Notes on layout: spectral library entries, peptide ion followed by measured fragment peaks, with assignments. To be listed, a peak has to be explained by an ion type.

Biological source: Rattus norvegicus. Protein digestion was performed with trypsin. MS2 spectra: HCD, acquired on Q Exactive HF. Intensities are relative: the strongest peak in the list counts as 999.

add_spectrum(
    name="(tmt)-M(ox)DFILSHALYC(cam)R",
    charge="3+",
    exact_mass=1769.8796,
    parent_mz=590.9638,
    mass=np.array([110.072,120.081,136.075,158.092,175.119,209.103,225.098,230.170,306.157,410.201,428.236,453.715,492.233,498.214,569.635,575.304,611.298,639.306,682.335,752.388,819.397,865.473,906.424,934.482,952.504,1019.509]),
    i=np.array([999,797,84,76,475,76,150,242,78,224,123,78,194,162,153,212,436,283,745,243,230,110,332,81,124,103]),
    assignment=["imm. H","imm. F","imm. Y","y1-17","y1","int(HA)","int(SH)","tag ion","y4^2","y6^2","b2-64","y7^2","b2","y3","precursor-64^3","b3-64","y4","b3","y5","b4","y6","b5","y7","b6-18","b6","y8"]
)
P(correct): 0.90

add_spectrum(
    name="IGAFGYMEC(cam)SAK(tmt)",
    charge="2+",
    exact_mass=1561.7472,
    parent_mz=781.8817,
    mass=np.array([104.054,120.081,136.076,171.113,191.118,219.112,221.092,230.171,242.150,261.091,276.133,333.156,368.161,376.276,447.314,534.346,694.378,805.409,823.420,954.461,1117.521,1174.543]),
    i=np.array([64,359,285,376,70,93,67,560,508,87,146,220,172,702,367,615,939,146,999,954,321,574]),
    assignment=["imm. M","imm. F","imm. Y","b2","int(AF-28)","int(AF)","int(GY)","tag ion","b3","int(ME)","int(GAF)","int(GAFG)","int(FGY)","y1","y2","y3","y4","y5-18","y5","y6","y7","y8"]
)
P(correct): 0.99

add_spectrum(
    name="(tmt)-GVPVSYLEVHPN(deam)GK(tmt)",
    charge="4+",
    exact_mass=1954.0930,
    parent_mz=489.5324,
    mass=np.array([110.072,136.076,230.171,287.192,323.194,358.266,366.177,376.276,386.260,391.720,505.778,548.325,562.325,582.382,645.379,651.406,669.413,687.368]),
    i=np.array([750,384,514,53,76,103,67,427,999,82,69,137,106,173,610,87,95,106]),
    assignment=["imm. H","imm. Y","tag ion","b1","y4^2","a2","int(EVH)","y1","b2","y5^2","y7^2","y3","y8^2","b4","y4","b5-18","b5","y10^2"]
)
P(correct): 0.95

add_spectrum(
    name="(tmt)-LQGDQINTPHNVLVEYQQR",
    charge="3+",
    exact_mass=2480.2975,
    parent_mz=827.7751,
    mass=np.array([101.071,110.072,175.119,207.124,216.098,228.134,230.170,235.119,343.255,349.162,431.237,448.229,471.315,594.301,643.358,667.360,683.350,691.863,715.872,723.343,724.376,771.421,773.915,821.777,822.105,830.455,879.993,884.505,935.496,944.516,998.548,1034.566,1071.602,1081.577,1099.595,1148.607,1285.668,1382.720]),
    i=np.array([108,278,255,305,127,92,280,442,219,172,101,159,220,396,853,377,99,454,128,464,748,809,457,284,699,238,111,494,999,117,524,543,171,161,727,874,279,580]),
    assignment=["imm. Q","imm. H","y1","int(PH-28)","int(NT)","int(IN)","tag ion","int(PH)","b1","int(PHN)","y3","int(PHNV)","b2","y4","b4","b10^2","y11-17^2","y11^2","b11-17^2","y5","b11^2","b5","b12^2","precursor-18^3","precursor-17^3","b13^2","b14^2","b6","y7","b15^2","b7","y8","a8","b8-18","b8","y9","y10","y11"]
)
P(correct): 0.99